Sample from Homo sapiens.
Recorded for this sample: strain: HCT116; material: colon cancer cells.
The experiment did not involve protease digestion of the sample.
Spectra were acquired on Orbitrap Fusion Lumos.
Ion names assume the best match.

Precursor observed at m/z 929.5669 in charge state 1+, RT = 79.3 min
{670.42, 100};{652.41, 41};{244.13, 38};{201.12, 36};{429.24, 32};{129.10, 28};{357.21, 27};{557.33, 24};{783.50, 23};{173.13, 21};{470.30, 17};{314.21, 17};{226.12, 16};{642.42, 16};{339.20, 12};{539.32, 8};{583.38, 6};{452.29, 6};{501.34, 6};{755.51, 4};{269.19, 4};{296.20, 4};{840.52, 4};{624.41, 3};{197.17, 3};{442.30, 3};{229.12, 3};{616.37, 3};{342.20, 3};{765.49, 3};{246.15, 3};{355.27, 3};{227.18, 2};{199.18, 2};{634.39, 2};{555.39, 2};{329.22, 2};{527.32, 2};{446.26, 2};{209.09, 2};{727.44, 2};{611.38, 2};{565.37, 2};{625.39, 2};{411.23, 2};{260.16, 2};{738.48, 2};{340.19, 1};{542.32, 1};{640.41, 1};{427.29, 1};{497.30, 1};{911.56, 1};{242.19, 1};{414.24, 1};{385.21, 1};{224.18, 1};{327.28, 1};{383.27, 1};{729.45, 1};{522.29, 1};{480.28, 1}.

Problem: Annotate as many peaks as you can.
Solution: 260.16 y3 +IGA | 501.34 y5 +KI | 616.37 y6 +D | 729.45 y7 +L | 201.12 b2 +SL | 314.21 b3 +L | 429.24 b4 +D | 557.33 b5 +K | 670.42 b6 +I | 783.50 b7 +I | 840.52 b8 +G | 411.23 b4-18 | 539.32 b5-18 | 652.41 b6-18 | 765.49 b7-18 | 173.13 a2 | 642.42 a6 | 755.51 a7 | 911.56 precursor-18 | 199.18 internal LL-28 | 227.18 internal LL | 229.12 internal LD | 242.19 internal KI | 244.13 internal DK | 342.20 internal LLD | 355.27 internal KII | 357.21 internal LDK | 470.30 internal LLDK

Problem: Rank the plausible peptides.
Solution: SLLDKIIGA, confident

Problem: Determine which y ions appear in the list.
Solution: y3, y5, y6 and y7.